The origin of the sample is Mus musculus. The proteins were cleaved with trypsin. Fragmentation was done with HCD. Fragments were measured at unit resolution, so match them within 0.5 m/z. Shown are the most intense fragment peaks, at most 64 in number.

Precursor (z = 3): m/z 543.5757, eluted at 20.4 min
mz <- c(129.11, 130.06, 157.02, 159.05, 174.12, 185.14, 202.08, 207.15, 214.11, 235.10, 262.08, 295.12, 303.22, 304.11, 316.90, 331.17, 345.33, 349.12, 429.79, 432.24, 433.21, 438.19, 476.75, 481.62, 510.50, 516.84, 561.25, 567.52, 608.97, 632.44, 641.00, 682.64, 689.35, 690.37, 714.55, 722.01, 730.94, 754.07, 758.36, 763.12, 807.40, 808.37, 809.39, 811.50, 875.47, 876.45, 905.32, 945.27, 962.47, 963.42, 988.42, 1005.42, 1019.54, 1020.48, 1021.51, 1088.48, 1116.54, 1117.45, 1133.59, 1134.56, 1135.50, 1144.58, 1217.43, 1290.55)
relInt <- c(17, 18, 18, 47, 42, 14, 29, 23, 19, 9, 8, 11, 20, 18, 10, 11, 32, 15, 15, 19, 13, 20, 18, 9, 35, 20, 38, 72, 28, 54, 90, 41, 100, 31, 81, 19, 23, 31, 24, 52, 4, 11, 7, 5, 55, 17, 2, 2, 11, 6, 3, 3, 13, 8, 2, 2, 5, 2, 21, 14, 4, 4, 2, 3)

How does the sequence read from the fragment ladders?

The precursor at m/z 543.5757, charge 3+, has a neutral mass of 1627.705 Da.

y ladder (C-terminus first), start = water + proton (19.018):
y2 303.22: +284.20 = possibly F + H, or H + M(+15.99), or K/Q + R
y3 432.24: +129.02 = E
y4 561.25: +129.01 = E
y5 632.44: +71.19 = A
y6 689.35: +56.91 = G
y7 875.47: +186.12 = W
y8 962.47: +87.00 = S
y9 1019.54: +57.07 = G
y10 1133.59: +114.05 = N
Interval from the last y ion to the full peptide (MH+): 495.12 = residues not identified by this step

b fragments, read from the N-terminus, starting with one proton (1.007):
b2 202.08: +201.07 = possibly N + S
b3 349.12: +147.04 = F

Joining the ladders at b 349.12 and y 1133.59: 147.01 = a mass that would fit F, or M(+15.99)

These steps get as far as [201.07]F[147.01]NGSWGAEE[284.20], leaving the gaps open.

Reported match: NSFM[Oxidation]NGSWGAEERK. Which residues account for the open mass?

NS weighs 201.075, for the gap of 201.07.
M[Oxidation] weighs 147.035, for the gap of 147.01.
RK weighs 284.196, for the gap of 284.20.
Calculated mass 1627.705 Da; observed 1627.705 Da.

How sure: 0.99
Peak assignments: 129.11 is y1-H2O, 130.06 is y1-NH3, 159.05 is imm W, 174.12 is a2, 185.14 is b2-NH3, 202.08 is b2, 303.22 is y2, 316.90 is y5²⁺, 331.17 is b3-H2O, 345.33 is y6²⁺, 349.12 is b3, 432.24 is y3, 438.19 is y7²⁺, 476.75 is y12³⁺, 481.62 is y8²⁺, 510.50 is y9²⁺, 561.25 is y4, 567.52 is y10²⁺, 632.44 is y5, 641.00 is y11²⁺, 689.35 is y6, 690.37 is y6 M+1, 714.55 is y12²⁺, 875.47 is y7, 876.45 is y7 M+1, 962.47 is y8, 963.42 is y8 M+1, 1019.54 is y9, 1020.48 is y9 M+1, 1116.54 is y10-NH3, 1117.45 is y10-NH3 M+1, 1133.59 is y10, 1134.56 is y10 M+1